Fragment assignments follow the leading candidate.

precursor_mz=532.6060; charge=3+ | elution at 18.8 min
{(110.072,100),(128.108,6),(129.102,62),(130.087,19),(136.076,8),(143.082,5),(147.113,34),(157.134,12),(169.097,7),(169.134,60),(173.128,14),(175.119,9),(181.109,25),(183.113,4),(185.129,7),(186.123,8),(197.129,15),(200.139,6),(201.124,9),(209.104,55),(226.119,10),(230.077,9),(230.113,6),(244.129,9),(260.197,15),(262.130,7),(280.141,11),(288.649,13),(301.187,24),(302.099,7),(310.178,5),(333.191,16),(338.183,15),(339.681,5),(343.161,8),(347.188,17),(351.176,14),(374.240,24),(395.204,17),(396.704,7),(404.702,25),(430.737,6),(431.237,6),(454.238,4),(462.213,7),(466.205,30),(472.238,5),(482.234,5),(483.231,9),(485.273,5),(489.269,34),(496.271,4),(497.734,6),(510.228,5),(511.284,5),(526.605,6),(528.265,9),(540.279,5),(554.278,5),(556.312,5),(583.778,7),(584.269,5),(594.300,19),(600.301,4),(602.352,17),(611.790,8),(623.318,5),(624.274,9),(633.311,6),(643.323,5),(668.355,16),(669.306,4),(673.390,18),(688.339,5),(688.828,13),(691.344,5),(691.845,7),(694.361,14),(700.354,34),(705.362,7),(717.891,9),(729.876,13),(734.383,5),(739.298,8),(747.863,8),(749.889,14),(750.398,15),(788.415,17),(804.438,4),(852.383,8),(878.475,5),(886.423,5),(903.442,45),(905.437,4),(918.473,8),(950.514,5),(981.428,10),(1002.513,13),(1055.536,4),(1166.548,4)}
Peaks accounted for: 147.113 is y1, 260.197 is y2, 374.240 is y3, 489.269 is y4, 602.352 is y5, 673.390 is y6, 788.415 is y7, 903.442 is y8, 1002.513 is y9, 623.318 is y11^2, 694.361 is y13^2, 729.876 is y14^2, 209.104 is b2, 280.141 is b3, 351.176 is b4, 466.205 is b5, 594.300 is b6, 347.188 is b7^2, 404.702 is b8^2, 462.213 is b9^2, 497.734 is b10^2, 554.278 is b11^2, 611.790 is b12^2, 129.102 is y1-H2O, 130.087 is y1-NH3, 472.238 is y4-NH3, 886.423 is y8-NH3, 262.130 is b3-H2O, 288.649 is b6-H2O^2, 338.183 is b7-H2O^2, 181.109 is a2, 526.605 is precursor-H2O^3, 143.082 is internal AA, 157.134 is internal AL-CO, 185.129 is internal AL, 230.077 is internal N(deam)N, 244.129 is internal DK, 302.099 is internal DDA, 343.161 is internal LN(deam)N, 110.072 is immonium H
Possible peptides:
1) HAAADKVDDALN(deam)NLK (confidence 0.95)
Modifications: deamidation on N12 | Formula: C67H110N20O25 | Calculated monoisotopic mass: 1594.7951 Da | Error: +0.7 ppm | Explained intensity: 58% | Backbone bonds with an ion: 14 of 14 | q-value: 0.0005 | Protein's organism: Photorhabdus laumondii | Neutral mass: 1594.796 Da | Order not fixed by the main ion series: none

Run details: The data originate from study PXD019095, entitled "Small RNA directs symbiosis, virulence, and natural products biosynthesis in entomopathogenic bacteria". Material from Photorhabdus laumondii was analysed. The enzyme used for digestion was trypsin. For these measurements the instrument was Q Exactive.